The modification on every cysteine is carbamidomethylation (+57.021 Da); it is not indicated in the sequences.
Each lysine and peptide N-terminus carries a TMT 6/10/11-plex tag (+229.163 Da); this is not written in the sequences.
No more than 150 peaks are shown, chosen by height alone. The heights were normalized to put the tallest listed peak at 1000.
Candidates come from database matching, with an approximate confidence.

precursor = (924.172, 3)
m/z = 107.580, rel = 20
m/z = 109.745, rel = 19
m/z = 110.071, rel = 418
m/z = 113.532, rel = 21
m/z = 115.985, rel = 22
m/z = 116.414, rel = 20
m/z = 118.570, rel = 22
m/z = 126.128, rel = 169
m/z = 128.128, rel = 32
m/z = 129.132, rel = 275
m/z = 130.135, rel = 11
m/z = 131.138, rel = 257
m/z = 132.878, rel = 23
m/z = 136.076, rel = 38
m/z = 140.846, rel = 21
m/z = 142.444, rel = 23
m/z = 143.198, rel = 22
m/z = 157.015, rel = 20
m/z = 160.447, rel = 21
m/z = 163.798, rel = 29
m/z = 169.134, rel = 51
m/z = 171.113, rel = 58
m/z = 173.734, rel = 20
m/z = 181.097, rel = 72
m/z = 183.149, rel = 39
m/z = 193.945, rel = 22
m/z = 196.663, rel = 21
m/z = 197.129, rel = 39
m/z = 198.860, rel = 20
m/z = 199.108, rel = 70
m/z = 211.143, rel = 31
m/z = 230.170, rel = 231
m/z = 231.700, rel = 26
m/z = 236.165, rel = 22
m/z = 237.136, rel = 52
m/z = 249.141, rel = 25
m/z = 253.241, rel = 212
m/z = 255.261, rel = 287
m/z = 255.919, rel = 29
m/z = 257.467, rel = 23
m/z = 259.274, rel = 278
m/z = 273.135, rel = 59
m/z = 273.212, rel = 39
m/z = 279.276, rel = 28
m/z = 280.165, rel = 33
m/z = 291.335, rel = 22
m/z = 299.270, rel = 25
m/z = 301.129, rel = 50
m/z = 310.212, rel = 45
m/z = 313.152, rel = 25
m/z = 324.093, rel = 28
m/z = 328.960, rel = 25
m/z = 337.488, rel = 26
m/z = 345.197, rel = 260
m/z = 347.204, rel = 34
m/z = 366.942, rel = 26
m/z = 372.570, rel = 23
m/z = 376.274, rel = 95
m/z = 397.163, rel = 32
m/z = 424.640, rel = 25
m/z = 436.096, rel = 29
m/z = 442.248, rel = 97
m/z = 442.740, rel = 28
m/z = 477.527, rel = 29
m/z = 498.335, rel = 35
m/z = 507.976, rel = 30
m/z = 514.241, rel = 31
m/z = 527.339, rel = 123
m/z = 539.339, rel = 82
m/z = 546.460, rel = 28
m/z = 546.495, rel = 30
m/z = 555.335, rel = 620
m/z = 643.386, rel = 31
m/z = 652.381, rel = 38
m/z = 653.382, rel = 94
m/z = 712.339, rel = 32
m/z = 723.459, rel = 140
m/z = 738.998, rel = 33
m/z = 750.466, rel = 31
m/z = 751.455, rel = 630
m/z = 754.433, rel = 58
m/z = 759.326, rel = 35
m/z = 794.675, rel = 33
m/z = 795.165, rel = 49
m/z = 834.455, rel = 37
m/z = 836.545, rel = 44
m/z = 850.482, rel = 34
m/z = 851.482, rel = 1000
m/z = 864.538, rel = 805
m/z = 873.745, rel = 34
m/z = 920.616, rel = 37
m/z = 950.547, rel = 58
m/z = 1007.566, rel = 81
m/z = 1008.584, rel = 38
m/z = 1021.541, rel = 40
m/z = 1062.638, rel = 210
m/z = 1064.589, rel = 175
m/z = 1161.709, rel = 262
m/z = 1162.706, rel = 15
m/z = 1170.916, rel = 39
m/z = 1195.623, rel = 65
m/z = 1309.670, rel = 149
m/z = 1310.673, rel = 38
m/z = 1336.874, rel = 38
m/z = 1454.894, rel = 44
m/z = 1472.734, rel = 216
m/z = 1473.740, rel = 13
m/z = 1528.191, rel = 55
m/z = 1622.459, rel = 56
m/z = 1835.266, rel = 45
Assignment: DPIPVLPTVHYNMGGVPTNYK (confidence 0.99)
PTMs: only the fixed ones; Formula: C122[13C]8H202N28[15N]2O34S; Calculated monoisotopic mass: 2769.4930 Da; Intensity explained: 75%; Bond coverage: 19 of 20; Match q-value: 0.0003; Organism: Mytilus galloprovincialis; Observed mass: 2769.494 Da; Order not shown by the fragments: P7-T8
Annotated peaks:
110.07,imm. H
126.13,reporter
128.13,reporter
129.13,reporter
130.14,reporter
131.14,reporter
136.08,imm. Y
169.13,int PV-CO
171.11,int PT-CO
181.10,int PT-H2O
183.15,int PI-CO
197.13,int PV
199.11,int PT
211.14,int PI
230.17,whole tag
237.14,int VH
273.14,int HY-CO
301.13,int HY
310.21,int IPV
313.15,int PTN
345.20,b1+
376.27,y1+
442.25,b2+
514.24,int VHYN
527.34,a3+
539.34,y2+
555.34,b3+
652.38,b4+
653.38,y3+
712.34,int PTVHYN
723.46,a5+
751.46,b5+
754.43,y4+
834.46,y5-NH3+
836.55,a6+
851.48,y5+
864.54,b6+
950.55,y6+
1007.57,y7+
1062.64,b8+
1064.59,y8+
1161.71,b9+
1162.71,b9+ 13C
1195.62,y9+
1309.67,y10+
1310.67,y10+ 13C
1472.73,y11+
1473.74,y11+ 13C

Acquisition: Organism: Mytilus galloprovincialis. Sample conditions: run type: fraction series; material: gills; mixed conditions: control, solvent control (acetone) and TDCPP 10 µg/L at 7 and 28 days; extract: high pH reversed-phase peptide fraction; fraction: fraction 6. For digestion, trypsin was used. Instrument used: LTQ Orbitrap Elite.